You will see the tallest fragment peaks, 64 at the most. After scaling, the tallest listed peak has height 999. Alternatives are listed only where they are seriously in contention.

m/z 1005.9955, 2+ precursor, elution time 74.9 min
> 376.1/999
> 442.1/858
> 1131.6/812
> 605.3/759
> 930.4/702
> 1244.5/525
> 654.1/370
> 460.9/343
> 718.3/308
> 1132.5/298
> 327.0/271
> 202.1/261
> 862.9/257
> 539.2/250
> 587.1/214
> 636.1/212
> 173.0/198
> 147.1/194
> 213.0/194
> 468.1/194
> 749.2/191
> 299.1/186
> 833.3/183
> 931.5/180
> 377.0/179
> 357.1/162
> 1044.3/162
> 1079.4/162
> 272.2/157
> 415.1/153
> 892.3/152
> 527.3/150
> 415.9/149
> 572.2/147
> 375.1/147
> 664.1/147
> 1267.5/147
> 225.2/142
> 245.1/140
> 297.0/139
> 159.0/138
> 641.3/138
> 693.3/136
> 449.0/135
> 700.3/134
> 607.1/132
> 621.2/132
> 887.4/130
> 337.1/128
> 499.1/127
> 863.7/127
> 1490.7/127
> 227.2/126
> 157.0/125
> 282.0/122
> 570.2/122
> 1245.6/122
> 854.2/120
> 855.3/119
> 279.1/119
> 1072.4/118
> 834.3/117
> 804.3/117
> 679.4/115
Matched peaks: y1 +K at 147.1 | y4 +GTY at 468.1 | y5 +H at 605.3 | y6 +I at 718.3 | y7 +D at 833.3 | y8 +P at 930.4 | y9 +N at 1044.3 | y10 +S at 1131.6 | y11 +I at 1244.5 | y12++ +L at 679.4 | b2 +[+27.9949]-AL at 213.0 | b3 +Y at 376.1 | b4 +Y at 539.2 | b5 +D at 654.1 | y6-H2O at 700.3 | b5-H2O at 636.1 | b3 13C at 377.0 | y7 13C at 834.3 | y8 13C at 931.5 | y10 13C at 1132.5 | y11 13C at 1245.6
Shortlist: {"[+27.9949]-ALYYDLISNPDIHGTYK": "85%"}
Formula: C93H135N21O29 | Mass error: +1.5 ppm | Explained intensity: 49% | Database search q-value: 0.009 | Measured neutral mass: 2009.976 Da | Residues the ladder does not order: A1-L2, G14-Y16

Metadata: Enzyme: trypsin. Tandem mass spectra were obtained by HCD. Fragment tolerance: 0.5 m/z.